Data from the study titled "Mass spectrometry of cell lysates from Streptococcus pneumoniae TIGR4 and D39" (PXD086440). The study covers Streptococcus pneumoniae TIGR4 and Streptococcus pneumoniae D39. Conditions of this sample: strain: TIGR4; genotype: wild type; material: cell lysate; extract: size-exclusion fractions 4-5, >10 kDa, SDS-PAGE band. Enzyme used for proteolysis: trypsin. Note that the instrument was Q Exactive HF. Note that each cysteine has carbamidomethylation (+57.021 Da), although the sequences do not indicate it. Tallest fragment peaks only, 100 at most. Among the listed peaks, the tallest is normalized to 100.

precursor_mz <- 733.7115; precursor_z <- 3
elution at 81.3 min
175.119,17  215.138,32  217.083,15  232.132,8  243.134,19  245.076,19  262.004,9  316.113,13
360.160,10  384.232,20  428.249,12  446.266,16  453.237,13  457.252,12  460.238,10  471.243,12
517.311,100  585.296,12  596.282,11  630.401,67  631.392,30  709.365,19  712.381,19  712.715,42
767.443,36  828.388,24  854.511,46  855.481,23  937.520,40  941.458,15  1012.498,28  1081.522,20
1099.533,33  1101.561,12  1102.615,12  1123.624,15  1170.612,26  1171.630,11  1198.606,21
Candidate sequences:
  DEALRDQLASVM(ox)SHLAASIR (0.50)
  DEALRDQLASVM(ox)SHLAASLR (0.50)
Neutral mass: 2198.113 Da
Marked peaks (first sequence):
175.119 → y1
217.083 → a2
245.076 → b2
316.113 → b3
384.232 → y7 2+
446.266 → y4
471.243 → b8 2+
517.311 → y5
585.296 → b5
630.401 → y6
712.381 → parent-CH4SO 3+
712.715 → parent-CH4SO 3+ iso1
767.443 → y7
828.388 → b7
937.520 → y9-CH4SO
941.458 → b8
1012.498 → b9
1081.522 → b10-H2O
1099.533 → b10
1123.624 → y11-CH4SO
1170.612 → y11-NH3
1198.606 → b11